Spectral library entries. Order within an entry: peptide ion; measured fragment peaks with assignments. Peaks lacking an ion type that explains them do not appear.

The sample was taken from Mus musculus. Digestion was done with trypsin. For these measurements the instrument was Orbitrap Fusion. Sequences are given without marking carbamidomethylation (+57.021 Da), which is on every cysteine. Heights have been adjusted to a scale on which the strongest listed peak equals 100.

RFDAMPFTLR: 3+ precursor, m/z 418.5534
```
120.081,10% imm. F
158.092,8% y1-NH3
175.120,30% y1
217.133,20% int(PF-CO)
245.129,9% int(PF)
271.176,7% y2-NH3
317.190,11% y5 2+
346.176,9% int(PFT)
389.254,27% y3
402.178,9% b3-NH3
462.248,10% a4
490.241,100% b4
518.308,7% y4-H2O
536.318,41% y4
593.286,27% a5
621.280,29% b5
633.372,84% y5
```
Conf.: 99%